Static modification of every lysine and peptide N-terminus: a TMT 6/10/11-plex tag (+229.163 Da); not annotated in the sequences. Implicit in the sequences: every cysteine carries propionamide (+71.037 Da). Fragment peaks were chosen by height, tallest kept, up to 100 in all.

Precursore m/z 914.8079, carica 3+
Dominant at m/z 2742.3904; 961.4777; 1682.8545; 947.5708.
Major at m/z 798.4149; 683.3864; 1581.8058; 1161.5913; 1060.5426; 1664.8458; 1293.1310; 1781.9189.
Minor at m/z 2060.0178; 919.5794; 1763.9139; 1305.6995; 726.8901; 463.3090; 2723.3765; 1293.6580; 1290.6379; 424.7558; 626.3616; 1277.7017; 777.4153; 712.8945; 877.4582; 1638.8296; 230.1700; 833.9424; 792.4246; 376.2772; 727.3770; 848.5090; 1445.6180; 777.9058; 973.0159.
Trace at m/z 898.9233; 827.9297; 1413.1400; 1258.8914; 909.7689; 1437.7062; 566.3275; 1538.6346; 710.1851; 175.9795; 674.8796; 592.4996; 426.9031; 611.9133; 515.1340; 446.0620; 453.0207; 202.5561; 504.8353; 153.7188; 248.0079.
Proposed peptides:
#1 KSCVPSCFETVYDGYSK, probability 0.99
Mods: only the fixed ones | Chemical formula: C114[13C]12H195N24[15N]3O36S2 | Calculated monoisotopic mass: 2741.4013 Da | Precursor error: +0.2 ppm | Matched intensity: 79% | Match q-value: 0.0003 | Protein match: Ly-6/neurotoxin-like protein 1 (Lynx1, P0DP60) | Position in protein: 62-78 | Organism: Mus musculus | Precursor neutral mass: 2741.402 Da | Stretches of unproven order: K1-C3, P5-S6
Fragment assignments:
ion	m/z
precursor	2742.39
y6	961.48
b10	1682.85
b4	947.57
y5	798.41
y4	683.39
b9	1581.81
y8	1161.59
y7	1060.54
b10-H2O	1664.85
b11	1781.92
b13	2060.02
a4	919.58
b11-H2O	1763.91
b7	1305.70
b8++	726.89
y2	463.31
y9	1290.64
b3++	424.76
y3	626.36
a7	1277.70
cleaved tag	230.17
y1	376.28
b3	848.51
y10	1437.71
b6++	566.33

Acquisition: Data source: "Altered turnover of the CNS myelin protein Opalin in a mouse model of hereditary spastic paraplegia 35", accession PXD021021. Material from Mus musculus was analysed. Sample details: material: brain myelin; mixed conditions: wild type and FA2H knockout at 6, 13 and 17 months. Proteolysis was carried out with trypsin. MS/MS acquired on LTQ Orbitrap Velos. These are deconvoluted peaks, so an ion of higher charge, the precursor included, can appear at its 1+ m/z.